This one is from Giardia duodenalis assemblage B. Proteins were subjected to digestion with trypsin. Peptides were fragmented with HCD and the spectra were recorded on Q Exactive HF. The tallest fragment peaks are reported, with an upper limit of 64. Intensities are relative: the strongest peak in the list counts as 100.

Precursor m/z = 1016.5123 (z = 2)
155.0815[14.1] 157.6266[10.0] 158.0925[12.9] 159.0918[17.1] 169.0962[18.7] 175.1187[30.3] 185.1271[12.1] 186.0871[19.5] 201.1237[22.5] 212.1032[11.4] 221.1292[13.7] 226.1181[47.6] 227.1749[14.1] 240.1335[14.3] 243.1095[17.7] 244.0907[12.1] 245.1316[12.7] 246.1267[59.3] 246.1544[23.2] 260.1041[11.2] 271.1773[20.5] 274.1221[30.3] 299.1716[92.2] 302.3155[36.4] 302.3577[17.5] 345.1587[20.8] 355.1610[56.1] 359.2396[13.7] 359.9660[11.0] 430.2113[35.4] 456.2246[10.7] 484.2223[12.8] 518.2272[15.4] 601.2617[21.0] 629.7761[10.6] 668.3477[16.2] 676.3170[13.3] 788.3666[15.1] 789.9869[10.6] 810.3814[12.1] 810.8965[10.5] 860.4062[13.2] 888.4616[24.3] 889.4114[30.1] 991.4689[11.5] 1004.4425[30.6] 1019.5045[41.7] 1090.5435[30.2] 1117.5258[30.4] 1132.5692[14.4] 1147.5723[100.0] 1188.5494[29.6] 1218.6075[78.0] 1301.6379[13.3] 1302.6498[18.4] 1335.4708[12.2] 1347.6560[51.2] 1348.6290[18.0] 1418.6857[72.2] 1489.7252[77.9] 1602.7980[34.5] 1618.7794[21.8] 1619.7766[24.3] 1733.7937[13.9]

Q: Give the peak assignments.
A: 175.1187: y_1, 246.1544: y_2, 359.2396: y_3, 888.4616: y_8, 1019.5045: y_9, 1090.5435: y_10, 1147.5723: y_11, 1218.6075: y_12, 1347.6560: y_13, 1418.6857: y_14, 1489.7252: y_15, 1602.7980: y_16, 186.0871: b_2, 299.1716: b_3, 430.2113: b_4, 668.3477: b_7-NH3, 158.0925: a_2, 271.1773: a_3, 185.1271: int(AL), 245.1316: int(LM), 246.1267: int(C[+57.0215]L-CO), 260.1041: int(GAM), 274.1221: int(C[+57.0215]L), 345.1587: int(AC[+57.0215]L)

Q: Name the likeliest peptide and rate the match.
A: NALMIAAEAGAMNAC[+57.0215]LALAR
Reliability: very strong, 99%

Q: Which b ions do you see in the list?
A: b2, b3 and b4.

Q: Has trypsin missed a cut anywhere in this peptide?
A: No.

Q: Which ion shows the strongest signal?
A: m/z 1147.5723 represents y_11, namely the last 11 residues (GAMNACLALAR), charge 1+.

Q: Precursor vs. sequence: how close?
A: Since the calculated m/z is 1016.5105, the error works out to +1.8 ppm.